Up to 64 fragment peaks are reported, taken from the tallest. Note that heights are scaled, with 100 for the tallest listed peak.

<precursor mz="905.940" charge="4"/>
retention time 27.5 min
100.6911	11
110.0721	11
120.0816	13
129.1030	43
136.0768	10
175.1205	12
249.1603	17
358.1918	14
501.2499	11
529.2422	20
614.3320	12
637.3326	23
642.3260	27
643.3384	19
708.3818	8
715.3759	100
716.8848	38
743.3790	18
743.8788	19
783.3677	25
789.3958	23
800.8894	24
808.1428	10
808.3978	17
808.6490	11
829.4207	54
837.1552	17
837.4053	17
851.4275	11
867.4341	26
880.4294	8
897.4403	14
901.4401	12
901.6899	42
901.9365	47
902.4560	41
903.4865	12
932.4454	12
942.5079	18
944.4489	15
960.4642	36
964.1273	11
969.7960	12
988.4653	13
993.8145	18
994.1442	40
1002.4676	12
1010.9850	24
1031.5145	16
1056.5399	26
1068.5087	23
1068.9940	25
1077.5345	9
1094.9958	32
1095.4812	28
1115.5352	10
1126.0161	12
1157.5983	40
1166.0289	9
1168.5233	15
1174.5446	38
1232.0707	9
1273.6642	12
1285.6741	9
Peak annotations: 110.0721 H immonium, 120.0816 F immonium, 136.0768 Y immonium, 175.1205 y1, 249.1603 a2, 358.1918 y6^2+, 501.2499 a4, 529.2422 b4, 614.3320 a5, 637.3326 b10^2+, 642.3260 b5, 708.3818 y12-NH3^2+, 715.3759 y6, 716.8848 y12^2+, 743.3790 b12^2+, 743.8788 b12^2+ isotope, 783.3677 y21^3+, 789.3958 b6, 800.8894 b13^2+, 808.1428 y28^4+, 808.3978 y28^4+ isotope, 808.6490 y28^4+ 2nd isotope, 829.4207 y7, 851.4275 b14^2+, 867.4341 y15^2+, 901.4401 p-H2O^4+, 901.6899 p-NH3^4+, 901.9365 p-NH3^4+ isotope, 942.5079 y8, 944.4489 b16^2+, 960.4642 y17^2+, 993.8145 y26^3+, 994.1442 y26^3+ isotope, 1002.4676 y18-NH3^2+, 1010.9850 y18^2+, 1031.5145 y27^3+, 1056.5399 y9, 1068.5087 y19^2+, 1094.9958 b19^2+, 1115.5352 y29^3+, 1126.0161 y20^2+, 1157.5983 y10, 1166.0289 y21-NH3^2+, 1168.5233 b20^2+, 1174.5446 y21^2+, 1273.6642 b10, 1285.6741 y11
Hits:
1) LYDHLFLKENPDDTGEGEDFKTNLNPNSLER (99%)
Chemical formula: C158H238N42O56; Share of listed intensity explained: 78%; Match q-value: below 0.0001; From protein: Glutamine--tRNA ligase (glnS, A0A8S0VX68); Location: 483-513

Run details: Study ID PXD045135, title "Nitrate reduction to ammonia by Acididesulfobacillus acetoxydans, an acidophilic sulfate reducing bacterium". The sample under study is from Acididesulfobacillus acetoxydans. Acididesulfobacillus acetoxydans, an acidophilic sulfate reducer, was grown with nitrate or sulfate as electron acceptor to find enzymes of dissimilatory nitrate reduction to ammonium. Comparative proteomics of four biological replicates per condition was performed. Sample details: strain: DSM 29876; material: cells; medium: anoxic basal medium with glycerol and yeast extract; time: mid-exponential phase; treatment: nitrate as electron acceptor (20 mM nitrate). Peptides were produced with trypsin as the protease. Measured on Orbitrap Exploris 480 (HCD).